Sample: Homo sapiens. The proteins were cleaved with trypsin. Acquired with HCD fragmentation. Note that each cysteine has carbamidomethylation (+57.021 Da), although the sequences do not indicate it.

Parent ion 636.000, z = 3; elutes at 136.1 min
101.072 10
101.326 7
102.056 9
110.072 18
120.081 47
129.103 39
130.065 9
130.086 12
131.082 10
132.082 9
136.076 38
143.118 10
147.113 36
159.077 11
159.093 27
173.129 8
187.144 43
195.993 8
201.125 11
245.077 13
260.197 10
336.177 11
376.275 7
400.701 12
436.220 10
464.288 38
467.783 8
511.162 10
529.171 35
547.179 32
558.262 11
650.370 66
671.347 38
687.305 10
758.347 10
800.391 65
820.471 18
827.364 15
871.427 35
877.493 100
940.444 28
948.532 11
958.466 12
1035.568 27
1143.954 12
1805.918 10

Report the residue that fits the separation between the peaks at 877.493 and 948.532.
The two peaks differ by 71.039; this matches alanine (A), residue mass 71.037.

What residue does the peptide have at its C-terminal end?
Lysine (K).

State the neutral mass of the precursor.
Take the m/z, subtract 1.00728, multiply what remains by 3, and you get 1904.978 Da.

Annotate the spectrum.
101.072	immonium Q
102.056	immonium E
120.081	immonium F
129.103	y1-H2O
130.086	y1-NH3
131.082	int AS-CO
147.113	y1
159.077	int AS
159.093	immonium W
187.144	a2
245.077	int DE
260.197	y2
336.177	b6²⁺
400.701	b7²⁺
436.220	b8²⁺
464.288	y4
650.370	y5
671.347	b6
800.391	b7
820.471	y7
871.427	b8
877.493	y8
940.444	b9-H2O
948.532	y9
958.466	b9
1035.568	y10

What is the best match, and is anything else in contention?
ITRGQDEASAGGIWGFIK (prob. 99%)

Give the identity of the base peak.
The signal at m/z 877.493 corresponds to y8, namely the last 8 residues (GGIWGFIK), charge 1+.

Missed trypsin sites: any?
Total missed: 1 (after R3).

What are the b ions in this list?
b6, b7, b8 and b9.